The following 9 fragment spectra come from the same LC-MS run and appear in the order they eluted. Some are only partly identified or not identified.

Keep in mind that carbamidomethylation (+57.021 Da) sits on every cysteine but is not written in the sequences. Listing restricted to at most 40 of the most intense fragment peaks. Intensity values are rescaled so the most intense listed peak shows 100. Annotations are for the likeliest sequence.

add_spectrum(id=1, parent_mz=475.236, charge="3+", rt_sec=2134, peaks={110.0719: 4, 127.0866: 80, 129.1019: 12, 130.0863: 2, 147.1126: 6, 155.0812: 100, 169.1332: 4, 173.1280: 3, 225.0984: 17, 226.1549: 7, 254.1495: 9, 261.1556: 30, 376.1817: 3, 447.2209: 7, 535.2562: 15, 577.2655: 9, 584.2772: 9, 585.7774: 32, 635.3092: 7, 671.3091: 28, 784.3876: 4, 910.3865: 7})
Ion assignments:
y1 +K: 147.1126
y2 +N: 261.1556
y3 +N(+0.98): 376.1817
y4 +A: 447.2209
y5 +H: 584.2772
y6 +S: 671.3091
y7 +I: 784.3876
y10(2+) +GNN: 535.2562
y11(2+) +T: 585.7774
y12(2+) +V: 635.3092
b2 +GP: 155.0812
b3 +V: 254.1495
y1-18: 129.1019
y1-17: 130.0863
y11-17(2+): 577.2655
a2: 127.0866
a3: 226.1549
internal SH: 225.0984
imm(H): 110.0719
Putative IDs:
  GPVTGNNISHAN(+0.98)NK	0.95
  GPVTGNNISHANN(+0.98)K	0.05
The site of the modification is ambiguous.
Modified residues: deamidation on N12
From protein: Large ribosomal subunit protein bL28 (rpmB, Q88C99)
Observed mass: 1422.686 Da

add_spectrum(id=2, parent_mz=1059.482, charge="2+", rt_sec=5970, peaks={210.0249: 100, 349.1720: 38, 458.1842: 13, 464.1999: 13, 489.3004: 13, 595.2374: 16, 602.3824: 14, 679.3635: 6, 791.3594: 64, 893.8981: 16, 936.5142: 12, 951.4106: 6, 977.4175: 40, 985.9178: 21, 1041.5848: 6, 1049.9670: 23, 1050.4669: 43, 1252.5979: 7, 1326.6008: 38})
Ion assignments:
y3 +SDK: 349.1720
y4 +D: 464.1999
y5 +M: 595.2374
y7 +PV: 791.3594
y9 +GE: 977.4175
y11 +FK: 1252.5979
y16(2+): 893.8981
y17(2+) +D: 951.4106
b12: 1326.6008
b18(2+): 985.9178
b5-17: 458.1842
parent-18(2+): 1049.9670
parent-17(2+): 1050.4669
Putative IDs:
  SKDGSNFEFKGEPVMDSDK via the M+1 peak	0.99
Modified residues: none
From protein: L-arginine ABC transporter-periplasmic binding subunit (artJ, Q88R52)
Observed mass: 2116.949 Da (M+1 peak)

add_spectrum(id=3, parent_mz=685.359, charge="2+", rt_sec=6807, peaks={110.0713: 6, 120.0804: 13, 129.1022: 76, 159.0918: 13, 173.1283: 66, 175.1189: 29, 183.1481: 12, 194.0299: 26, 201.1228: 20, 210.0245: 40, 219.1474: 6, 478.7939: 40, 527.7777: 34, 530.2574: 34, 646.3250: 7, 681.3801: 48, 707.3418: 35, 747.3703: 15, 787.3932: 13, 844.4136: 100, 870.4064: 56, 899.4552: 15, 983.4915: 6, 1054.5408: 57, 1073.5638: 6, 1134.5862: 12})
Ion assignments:
y1 +R: 175.1189
y4 +PEE: 530.2574
y7 +GTV: 787.3932
y8 +G: 844.4136
y10 +PL: 1054.5408
y10(2+): 527.7777
b2 +LS: 201.1228
a2: 173.1283
Putative IDs:
  LSNPLGGTVPEER via the M+1 peak	0.95
Modified residues: none
From protein: Transcriptional regulator, GntR family (PP_4197, Q88FA1)
Observed mass: 1368.703 Da (M+1 peak)

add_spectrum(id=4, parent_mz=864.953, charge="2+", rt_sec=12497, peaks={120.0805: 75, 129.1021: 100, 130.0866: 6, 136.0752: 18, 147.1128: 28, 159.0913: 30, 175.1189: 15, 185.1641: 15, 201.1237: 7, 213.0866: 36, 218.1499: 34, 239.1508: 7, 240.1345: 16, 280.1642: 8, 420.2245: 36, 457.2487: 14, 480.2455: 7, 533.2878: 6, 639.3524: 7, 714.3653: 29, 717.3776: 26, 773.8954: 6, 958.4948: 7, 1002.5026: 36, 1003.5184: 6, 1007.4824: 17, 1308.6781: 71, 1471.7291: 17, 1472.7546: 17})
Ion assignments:
y1 +K: 147.1128
y2 +A: 218.1499
y4 +FD: 480.2455
y12: 1308.6781
b3 +KQY: 420.2245
y1-18: 129.1021
y1-17: 130.0866
y2-17: 201.1237
b2-18: 239.1508
b2-17: 240.1345
internal PD: 213.0866
imm(F): 120.0805
imm(Y): 136.0752
Putative IDs:
  KQYPDSLFAVVFDAK via the M+1 peak	0.90
Modified residues: none
From protein: DNA polymerase I (polA, Q88RK6)
Observed mass: 1727.891 Da (M+1 peak)

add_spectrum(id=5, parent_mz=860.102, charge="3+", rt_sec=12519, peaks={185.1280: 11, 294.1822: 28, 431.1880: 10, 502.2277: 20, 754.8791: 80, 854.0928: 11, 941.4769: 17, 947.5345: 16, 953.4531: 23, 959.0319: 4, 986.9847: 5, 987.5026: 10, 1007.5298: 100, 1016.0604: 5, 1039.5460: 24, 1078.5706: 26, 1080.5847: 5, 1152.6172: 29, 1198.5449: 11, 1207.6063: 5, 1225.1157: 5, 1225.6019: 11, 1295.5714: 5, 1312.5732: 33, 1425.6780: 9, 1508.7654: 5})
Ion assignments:
y2 +FK: 294.1822
y8: 953.4531
y10 +NM: 1198.5449
y11 +N: 1312.5732
y12 +I: 1425.6780
y17(2+): 986.9847
y21(2+): 1225.1157
b9: 1039.5460
b10 +L: 1152.6172
y11-17: 1295.5714
b21-17(2+): 1207.6063
parent-17(3+): 854.0928
Putative IDs:
  KFDTLFSTVLINNMGKESEEFK via the M+1 peak	0.90
Modified residues: none
From protein: Protein OrfX2/OrfX3/P47 domain-containing protein (PP_2006, Q88LC9)
Observed mass: 2577.284 Da (M+1 peak)

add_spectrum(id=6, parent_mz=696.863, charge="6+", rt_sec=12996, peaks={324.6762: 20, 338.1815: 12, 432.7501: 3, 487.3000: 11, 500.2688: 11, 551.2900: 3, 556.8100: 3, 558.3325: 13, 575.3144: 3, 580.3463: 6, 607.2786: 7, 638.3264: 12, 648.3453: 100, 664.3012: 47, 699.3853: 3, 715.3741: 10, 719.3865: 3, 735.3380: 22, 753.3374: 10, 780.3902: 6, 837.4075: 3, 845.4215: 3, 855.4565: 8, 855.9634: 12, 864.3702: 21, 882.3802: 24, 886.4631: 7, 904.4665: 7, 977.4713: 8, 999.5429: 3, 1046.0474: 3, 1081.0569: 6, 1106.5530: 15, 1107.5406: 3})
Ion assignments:
y5: 551.2900
y6 +P: 648.3453
y6(2+): 324.6762
y7 +A: 719.3865
y9 +NA: 904.4665
b19(2+): 1046.0474
y9-18: 886.4631
internal HVT: 338.1815
internal PQLAGI: 580.3463
Putative IDs:
  ATLLNKPVDWTQLDHVTSACAEAAPQLAGIVNAAPSAAFR via the M+1 peak	0.60
Observed mass: 4175.134 Da (M+1 peak)

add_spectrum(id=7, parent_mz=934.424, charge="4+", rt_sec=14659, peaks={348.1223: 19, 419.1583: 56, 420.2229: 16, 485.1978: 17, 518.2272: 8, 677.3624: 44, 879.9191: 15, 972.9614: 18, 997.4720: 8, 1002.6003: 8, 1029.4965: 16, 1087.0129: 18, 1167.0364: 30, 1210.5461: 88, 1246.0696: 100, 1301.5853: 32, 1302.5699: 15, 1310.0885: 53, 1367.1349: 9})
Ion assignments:
y3 +WSK: 420.2229
y6 +GSL: 677.3624
y15(2+): 879.9191
y17(2+) +AD: 972.9614
y18(2+) +L: 1029.4965
y19(2+) +D: 1087.0129
y20(2+) +C: 1167.0364
y21(2+) +S: 1210.5461
y22(2+) +A: 1246.0696
y23(2+) +Q: 1310.0885
b3 +SME: 348.1223
b4 +A: 419.1583
b5 +V: 518.2272
y23-17(2+): 1301.5853
Putative IDs:
  SMEAVSYYAIQASCDLADERGAYQTFEGSLWSK via the M+1 peak	0.50
  SMEAVSYYAIQASCDLADERGAYETFQGSLWSK via the M+1 peak	0.40
More than one sequence is compatible with the scan.
Observed mass: 3733.667 Da (M+1 peak)

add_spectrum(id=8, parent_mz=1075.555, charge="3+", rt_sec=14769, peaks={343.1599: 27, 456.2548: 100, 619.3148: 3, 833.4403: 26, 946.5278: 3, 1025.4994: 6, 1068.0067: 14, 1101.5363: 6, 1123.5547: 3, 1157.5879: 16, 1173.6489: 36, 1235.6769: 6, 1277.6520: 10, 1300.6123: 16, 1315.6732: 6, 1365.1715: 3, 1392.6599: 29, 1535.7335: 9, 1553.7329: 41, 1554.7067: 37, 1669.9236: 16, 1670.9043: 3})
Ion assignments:
y4: 456.2548
y5 +Y: 619.3148
y7 +TL: 833.4403
y8 +L: 946.5278
y11 +GGL: 1173.6489
y16: 1669.9236
b10: 1123.5547
b14: 1553.7329
b19(2+): 1025.4994
b14-18: 1535.7335
Putative IDs:
  EMQLNGHSLLLDAMPITNAGGLLTLYPPSR via the M+2 peak	0.35
  EMQLNGHSLLLDAMPITN(+0.98)AGGLLTLYPPSR via the M+1 peak	0.20
The extra dalton could be deamidation or an isotope peak.
Observed mass: 3223.643 Da (M+2 peak)

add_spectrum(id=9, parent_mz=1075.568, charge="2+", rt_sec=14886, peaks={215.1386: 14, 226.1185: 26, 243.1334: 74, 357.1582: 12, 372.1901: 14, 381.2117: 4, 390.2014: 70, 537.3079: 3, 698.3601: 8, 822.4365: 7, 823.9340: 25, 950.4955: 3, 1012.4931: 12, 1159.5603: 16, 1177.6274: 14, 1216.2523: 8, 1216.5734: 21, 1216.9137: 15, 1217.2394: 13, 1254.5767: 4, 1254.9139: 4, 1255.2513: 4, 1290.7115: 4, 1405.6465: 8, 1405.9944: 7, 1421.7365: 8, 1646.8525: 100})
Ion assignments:
y3 +SFK: 381.2117
y5 +GV: 537.3079
y8 +AVD: 822.4365
y9 +Q: 950.4955
y11 +NL: 1177.6274
y12 +I: 1290.7115
y13 +M: 1421.7365
y15 +PQ: 1646.8525
y15(2+): 823.9340
b2 +EL: 243.1334
b3 +F: 390.2014
b3-18: 372.1901
a2: 215.1386
internal PQ: 226.1185
internal PQM: 357.1582
Putative IDs:
  ELFIPQMINLQAVDGVSFK via the M+1 peak	0.99
Modified residues: none
From protein: Uncharacterized protein (PP_1423, Q88MZ5)
Observed mass: 2149.121 Da (M+1 peak)

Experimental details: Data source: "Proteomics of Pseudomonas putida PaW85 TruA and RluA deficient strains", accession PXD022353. The sample analysed here came from Pseudomonas putida KT2440. The sample: strain: PaW85 (KT2440 isogenic); material: whole cells; genotype: wild type; medium: M9 glucose + casamino acids; time: mid-log phase. Proteins were digested with trypsin. For these measurements the instrument was LTQ Orbitrap XL.